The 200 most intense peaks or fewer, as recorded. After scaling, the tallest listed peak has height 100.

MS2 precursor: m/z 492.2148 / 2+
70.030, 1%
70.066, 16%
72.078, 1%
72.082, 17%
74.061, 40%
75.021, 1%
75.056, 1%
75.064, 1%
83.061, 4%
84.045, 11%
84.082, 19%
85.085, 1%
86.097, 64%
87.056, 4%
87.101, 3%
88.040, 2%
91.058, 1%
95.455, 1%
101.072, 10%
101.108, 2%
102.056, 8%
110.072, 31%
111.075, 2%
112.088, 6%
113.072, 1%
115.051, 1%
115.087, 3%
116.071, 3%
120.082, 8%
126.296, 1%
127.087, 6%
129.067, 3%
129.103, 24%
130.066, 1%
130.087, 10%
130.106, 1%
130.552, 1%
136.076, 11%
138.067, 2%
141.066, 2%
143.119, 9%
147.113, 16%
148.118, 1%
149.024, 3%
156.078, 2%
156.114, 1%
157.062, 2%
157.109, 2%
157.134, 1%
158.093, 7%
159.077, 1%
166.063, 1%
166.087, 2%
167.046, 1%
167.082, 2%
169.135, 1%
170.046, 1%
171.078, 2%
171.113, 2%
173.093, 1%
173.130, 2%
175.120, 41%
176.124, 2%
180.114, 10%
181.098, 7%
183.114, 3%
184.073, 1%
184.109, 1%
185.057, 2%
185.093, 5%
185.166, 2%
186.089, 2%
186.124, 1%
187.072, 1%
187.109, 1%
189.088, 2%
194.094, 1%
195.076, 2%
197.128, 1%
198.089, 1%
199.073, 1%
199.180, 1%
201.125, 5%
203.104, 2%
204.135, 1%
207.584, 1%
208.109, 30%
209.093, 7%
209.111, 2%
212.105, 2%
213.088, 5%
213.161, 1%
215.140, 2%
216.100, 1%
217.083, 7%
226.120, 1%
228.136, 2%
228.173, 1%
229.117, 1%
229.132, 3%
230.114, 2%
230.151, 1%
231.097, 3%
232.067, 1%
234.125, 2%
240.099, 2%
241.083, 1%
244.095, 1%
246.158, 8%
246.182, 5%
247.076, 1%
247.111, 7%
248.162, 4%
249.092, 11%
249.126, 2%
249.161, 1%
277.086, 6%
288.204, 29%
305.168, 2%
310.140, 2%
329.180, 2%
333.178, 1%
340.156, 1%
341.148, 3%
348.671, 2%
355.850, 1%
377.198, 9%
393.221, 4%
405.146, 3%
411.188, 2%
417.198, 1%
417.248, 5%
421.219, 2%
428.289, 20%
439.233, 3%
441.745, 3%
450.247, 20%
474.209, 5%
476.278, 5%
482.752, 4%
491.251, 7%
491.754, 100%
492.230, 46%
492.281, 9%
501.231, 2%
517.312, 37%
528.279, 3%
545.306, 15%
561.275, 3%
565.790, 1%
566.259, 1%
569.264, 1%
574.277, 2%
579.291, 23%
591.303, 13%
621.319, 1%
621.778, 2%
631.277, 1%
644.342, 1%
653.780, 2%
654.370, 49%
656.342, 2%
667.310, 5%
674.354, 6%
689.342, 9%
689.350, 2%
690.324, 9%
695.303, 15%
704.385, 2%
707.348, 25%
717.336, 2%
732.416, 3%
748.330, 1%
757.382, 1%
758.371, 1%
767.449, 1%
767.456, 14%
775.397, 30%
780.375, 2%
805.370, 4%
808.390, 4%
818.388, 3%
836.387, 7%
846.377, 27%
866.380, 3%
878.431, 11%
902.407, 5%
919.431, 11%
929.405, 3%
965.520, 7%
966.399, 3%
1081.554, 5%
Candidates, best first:
1) M[Oxidation]EQEGFAR (near certain)
Theoretical neutral mass: 982.4178 Da | Backbone bonds with an ion: 7 of 7 | Protein: Protein FdhE homolog (fdhE, A0A377LQ54) | Observed mass: 982.415 Da | Residues whose order the peaks leave open: none
Identified fragments: 84.045 immonium E-H2O, 101.072 immonium Q, 102.056 immonium E, 112.088 immonium R-NH3, 120.082 immonium F, 157.109 y1-H2O, 158.093 y1-NH3, 175.120 y1, 176.124 y1+i, 213.088 b2-CH4SO, 229.132 y2-NH3, 246.158 y2, 249.092 a2, 277.086 b2, 341.148 b3-CH4SO, 393.221 y3, 405.146 b3, 450.247 y4, 561.275 y5-H2O, 579.291 y5, 689.342 y6-H2O, 690.324 y6-NH3, 707.348 y6, 818.388 y7-H2O, 836.387 y7

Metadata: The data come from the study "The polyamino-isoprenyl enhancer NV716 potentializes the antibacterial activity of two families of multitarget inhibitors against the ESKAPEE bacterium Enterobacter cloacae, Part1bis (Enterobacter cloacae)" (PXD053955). The biological material was derived from Enterobacter cloacae. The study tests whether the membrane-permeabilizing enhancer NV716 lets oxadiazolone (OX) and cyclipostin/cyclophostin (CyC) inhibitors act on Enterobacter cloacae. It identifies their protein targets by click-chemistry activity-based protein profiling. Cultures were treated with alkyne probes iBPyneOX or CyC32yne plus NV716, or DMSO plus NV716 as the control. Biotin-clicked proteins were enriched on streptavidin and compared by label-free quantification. Cells treated overnight with probe plus NV716 were bead-lysed, clicked to desthiobiotin-PEG3-azide and enriched on streptavidin. Proteins ran briefly into a NuPAGE gel and were trypsin digested. LC-MS/MS ran on a Q Exactive Plus with HCD, label-free quantification. Sample details: strain: ATCC 23355; material: cell lysate; extract: streptavidin enrichment of click-labelled proteins. Cleaved with trypsin. The instrument in this experiment was Q Exactive Plus. These are deconvoluted peaks, so an ion of higher charge, the precursor included, can appear at its 1+ m/z.